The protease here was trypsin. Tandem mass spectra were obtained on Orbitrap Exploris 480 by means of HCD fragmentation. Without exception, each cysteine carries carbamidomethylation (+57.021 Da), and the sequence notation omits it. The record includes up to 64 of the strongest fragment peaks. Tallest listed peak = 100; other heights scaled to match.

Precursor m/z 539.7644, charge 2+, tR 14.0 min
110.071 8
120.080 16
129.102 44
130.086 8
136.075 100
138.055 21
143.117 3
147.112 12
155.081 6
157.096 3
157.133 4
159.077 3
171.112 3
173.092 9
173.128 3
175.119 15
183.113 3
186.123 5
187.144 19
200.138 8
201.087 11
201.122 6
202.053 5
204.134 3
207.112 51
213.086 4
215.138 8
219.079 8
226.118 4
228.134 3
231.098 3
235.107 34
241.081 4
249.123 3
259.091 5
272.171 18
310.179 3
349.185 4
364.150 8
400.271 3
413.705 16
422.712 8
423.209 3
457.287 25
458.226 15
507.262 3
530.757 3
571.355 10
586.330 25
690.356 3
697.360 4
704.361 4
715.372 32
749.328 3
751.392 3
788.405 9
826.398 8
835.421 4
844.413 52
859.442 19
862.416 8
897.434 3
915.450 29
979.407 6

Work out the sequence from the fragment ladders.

The precursor ion (m/z 539.7644, charge 2+) has a neutral mass of 1077.514 Da.

y series read C-terminus first; origin at water plus a proton (19.018):
y1 175.119: +156.101 = R
y2 272.171: +97.052 = P
y4 457.287: +185.116 = tentatively G + K, order unknown
y5 586.330: +129.043 = E
y6 715.372: +129.042 = E
y7 844.413: +129.041 = E
y8 915.450: +71.037 = A
From: last y ion; to: whole peptide (MH+); difference: 163.07 = Y

b ions, from the N-terminus, starting at a proton (1.007):
b2 235.107: +234.100 = tentatively A + Y, or F + S, or H + P, order unknown
b3 364.150: +129.043 = E

Sequence with mass gaps: YAEEE<185.116>PR.

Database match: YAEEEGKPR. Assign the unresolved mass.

185.116 = GK (calculated 185.116)
Total: 1077.509 Da calculated, 1077.514 Da from the precursor.

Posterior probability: 99%
Assigned peaks: 136.08 immonium Y, 844.41 y7, 207.11 a2, 235.11 b2, 715.37 y6, 915.45 y8, 457.29 y4, 586.33 y5, 272.17 y2, 413.71 y7-H2O²⁺, 458.23 y8²⁺, 175.12 y1, 201.09 int(AE), 173.09 int(AE-CO), 826.40 y7-H2O, 422.71 y7²⁺, 364.15 b3, 259.09 int(EE), 186.12 int(GK), 349.19 y6-H2O²⁺, 697.36 y6-H2O, 241.08 int(EE-H2O), 530.76 prec-H2O²⁺, 231.10 int(EE-CO), 897.43 y8-H2O